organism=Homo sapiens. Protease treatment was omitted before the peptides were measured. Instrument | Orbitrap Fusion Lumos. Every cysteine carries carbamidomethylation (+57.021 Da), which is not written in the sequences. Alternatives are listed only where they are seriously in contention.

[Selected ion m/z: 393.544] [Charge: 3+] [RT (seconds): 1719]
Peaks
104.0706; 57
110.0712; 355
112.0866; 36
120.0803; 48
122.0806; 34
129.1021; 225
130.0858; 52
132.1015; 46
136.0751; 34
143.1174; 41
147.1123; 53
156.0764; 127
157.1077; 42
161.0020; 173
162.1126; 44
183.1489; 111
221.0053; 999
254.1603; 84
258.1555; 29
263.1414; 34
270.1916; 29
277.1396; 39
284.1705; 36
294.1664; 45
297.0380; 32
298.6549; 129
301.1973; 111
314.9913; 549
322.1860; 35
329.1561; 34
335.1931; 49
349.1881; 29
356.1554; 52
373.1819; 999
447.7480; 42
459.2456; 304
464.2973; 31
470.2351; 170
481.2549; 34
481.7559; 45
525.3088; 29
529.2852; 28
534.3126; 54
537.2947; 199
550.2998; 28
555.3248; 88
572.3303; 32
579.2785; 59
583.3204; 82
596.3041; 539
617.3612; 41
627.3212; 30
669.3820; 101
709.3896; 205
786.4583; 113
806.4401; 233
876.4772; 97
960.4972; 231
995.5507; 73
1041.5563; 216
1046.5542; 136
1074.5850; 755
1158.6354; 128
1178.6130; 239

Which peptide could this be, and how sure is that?
RTDPLHRFH [99%]

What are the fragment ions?
immonium H 110.0712
immonium R-NH3 112.0866
immonium F 120.0803
y1+ 156.0764
b2+ 258.1555
y4++ 298.6549
b3-NH3+ 356.1554
b3+ 373.1819
y3+ 459.2456
b4+ 470.2351
a5+ 555.3248
y4-NH3+ 579.2785
b5+ 583.3204
y4+ 596.3041
y5+ 709.3896
y6+ 806.4401
b7+ 876.4772
precursor+ 1178.6130

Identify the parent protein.
Protein FAM199X (FAM199X, Q6PEV8), residues 55 to 63.

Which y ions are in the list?
y1, y3, y4, y5 and y6.